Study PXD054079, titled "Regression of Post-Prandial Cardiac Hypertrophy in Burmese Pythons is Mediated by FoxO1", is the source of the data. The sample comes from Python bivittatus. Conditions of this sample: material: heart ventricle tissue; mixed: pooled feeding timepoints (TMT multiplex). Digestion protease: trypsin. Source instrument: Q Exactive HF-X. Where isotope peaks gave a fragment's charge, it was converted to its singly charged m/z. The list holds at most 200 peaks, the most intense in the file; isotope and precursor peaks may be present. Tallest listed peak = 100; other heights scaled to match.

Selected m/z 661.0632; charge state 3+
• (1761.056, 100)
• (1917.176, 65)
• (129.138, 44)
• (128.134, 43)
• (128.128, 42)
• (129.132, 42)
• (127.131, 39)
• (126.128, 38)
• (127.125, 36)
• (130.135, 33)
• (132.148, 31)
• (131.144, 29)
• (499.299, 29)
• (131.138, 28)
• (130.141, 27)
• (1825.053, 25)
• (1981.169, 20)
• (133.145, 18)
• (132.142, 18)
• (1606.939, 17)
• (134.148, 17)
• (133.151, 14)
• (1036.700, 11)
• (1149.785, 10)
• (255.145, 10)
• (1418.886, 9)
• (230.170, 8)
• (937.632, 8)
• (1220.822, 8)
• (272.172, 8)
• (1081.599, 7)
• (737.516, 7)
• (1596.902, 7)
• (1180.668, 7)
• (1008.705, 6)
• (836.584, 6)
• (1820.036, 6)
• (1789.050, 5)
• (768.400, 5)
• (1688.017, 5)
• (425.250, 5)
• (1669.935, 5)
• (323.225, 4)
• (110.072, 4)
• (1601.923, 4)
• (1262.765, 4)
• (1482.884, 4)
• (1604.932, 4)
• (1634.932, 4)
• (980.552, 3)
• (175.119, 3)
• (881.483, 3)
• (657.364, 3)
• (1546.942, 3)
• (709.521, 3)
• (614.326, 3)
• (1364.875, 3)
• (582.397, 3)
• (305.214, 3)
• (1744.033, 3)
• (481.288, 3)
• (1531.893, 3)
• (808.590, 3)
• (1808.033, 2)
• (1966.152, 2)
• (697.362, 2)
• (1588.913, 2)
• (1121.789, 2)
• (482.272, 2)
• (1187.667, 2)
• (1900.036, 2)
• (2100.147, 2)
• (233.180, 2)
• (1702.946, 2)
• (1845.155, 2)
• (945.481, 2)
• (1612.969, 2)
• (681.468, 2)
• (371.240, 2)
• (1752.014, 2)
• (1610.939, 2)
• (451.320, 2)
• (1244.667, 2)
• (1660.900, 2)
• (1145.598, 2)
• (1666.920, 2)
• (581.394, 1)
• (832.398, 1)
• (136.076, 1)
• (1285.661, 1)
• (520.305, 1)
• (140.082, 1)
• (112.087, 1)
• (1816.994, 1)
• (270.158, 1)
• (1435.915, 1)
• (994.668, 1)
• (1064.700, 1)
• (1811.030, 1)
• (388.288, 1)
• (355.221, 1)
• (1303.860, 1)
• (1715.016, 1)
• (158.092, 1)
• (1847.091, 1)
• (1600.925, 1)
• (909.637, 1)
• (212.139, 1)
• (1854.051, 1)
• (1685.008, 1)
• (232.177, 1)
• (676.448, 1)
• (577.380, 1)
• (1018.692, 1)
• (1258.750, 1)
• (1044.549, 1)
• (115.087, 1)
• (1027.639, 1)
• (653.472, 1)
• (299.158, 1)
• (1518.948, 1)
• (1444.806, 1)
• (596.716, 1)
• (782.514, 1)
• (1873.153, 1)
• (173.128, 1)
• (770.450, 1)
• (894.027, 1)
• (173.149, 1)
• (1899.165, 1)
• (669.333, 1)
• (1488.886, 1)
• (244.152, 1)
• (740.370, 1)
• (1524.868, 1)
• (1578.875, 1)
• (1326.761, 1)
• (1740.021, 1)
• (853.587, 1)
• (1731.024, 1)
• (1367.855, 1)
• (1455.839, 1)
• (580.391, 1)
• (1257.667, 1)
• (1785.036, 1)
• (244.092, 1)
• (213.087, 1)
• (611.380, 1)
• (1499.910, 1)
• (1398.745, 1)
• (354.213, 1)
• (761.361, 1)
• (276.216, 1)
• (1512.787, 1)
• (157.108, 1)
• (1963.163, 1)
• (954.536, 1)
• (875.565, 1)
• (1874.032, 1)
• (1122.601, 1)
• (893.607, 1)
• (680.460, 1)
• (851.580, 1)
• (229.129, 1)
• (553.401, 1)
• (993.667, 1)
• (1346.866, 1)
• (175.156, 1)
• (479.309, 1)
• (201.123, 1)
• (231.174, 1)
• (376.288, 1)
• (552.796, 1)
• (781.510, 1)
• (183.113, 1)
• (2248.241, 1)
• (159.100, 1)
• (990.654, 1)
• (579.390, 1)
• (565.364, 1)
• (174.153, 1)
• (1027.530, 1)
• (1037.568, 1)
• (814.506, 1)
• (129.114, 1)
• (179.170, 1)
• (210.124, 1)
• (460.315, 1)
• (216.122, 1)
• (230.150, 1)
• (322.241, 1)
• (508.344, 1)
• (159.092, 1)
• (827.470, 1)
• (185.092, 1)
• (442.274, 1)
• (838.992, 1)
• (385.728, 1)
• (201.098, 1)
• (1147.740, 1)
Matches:
* (tmtpro)-K(tmtpro)VTVLAM(ox)DQVPR - 0.99
Chemical formula: C75[13C]14H155N19[15N]4O24S
Calculated monoisotopic mass: 1980.1687 Da
Precursor error: -0.5 ppm
Explained intensity: 65%
Bond coverage: 11 of 11
Protein match: NAD(P) transhydrogenase, mitochondrial (LOC103052898, A0A9F2NHG5)
Species: Python bivittatus
Observed mass: 1980.168 Da
Stretches of unproven order: none
Peaks accounted for:
m/z 112.087: imm. R-NH3
m/z 126.128: reporter
m/z 127.125: reporter
m/z 127.131: reporter
m/z 128.128: reporter
m/z 128.134: reporter
m/z 129.114: imm. R
m/z 129.132: reporter
m/z 129.138: reporter
m/z 130.135: reporter
m/z 130.141: reporter
m/z 131.138: reporter
m/z 131.144: reporter
m/z 132.142: reporter
m/z 132.148: reporter
m/z 133.145: reporter
m/z 133.151: reporter
m/z 134.148: reporter
m/z 157.108: y1-H2O
m/z 158.092: y1-NH3
m/z 175.119: y1
m/z 255.145: y2-NH3
m/z 272.172: y2
m/z 305.214: whole tag
m/z 354.213: y3-NH3
m/z 371.240: y3
m/z 460.315: b3-H2O(2+)
m/z 481.288: y4-H2O
m/z 482.272: y4-NH3
m/z 499.299: y4
m/z 614.326: y5
m/z 697.362: y6-CH4SO
m/z 709.521: a1
m/z 737.516: b1
m/z 761.361: y6
m/z 768.400: y7-CH4SO
m/z 808.590: a2
m/z 832.398: y7
m/z 836.584: b2
m/z 881.483: y8-CH4SO
m/z 909.637: a3
m/z 937.632: b3
m/z 945.481: y8
m/z 980.552: y9-CH4SO
m/z 1008.705: a4
m/z 1018.692: b4-H2O
m/z 1027.530: y9-NH3
m/z 1036.700: b4
m/z 1044.549: y9
m/z 1081.599: y10-CH4SO
m/z 1121.789: a5
m/z 1145.598: y10
m/z 1149.785: b5
m/z 1180.668: y11-CH4SO
m/z 1220.822: b6
m/z 1244.667: y11
m/z 1303.860: b7-CH4SO
m/z 1367.855: b7
m/z 1418.886: b8-CH4SO
m/z 1482.884: b8
m/z 1546.942: b9-CH4SO
m/z 1610.939: b9
m/z 1789.050: b11-H2O
m/z 1981.169: parent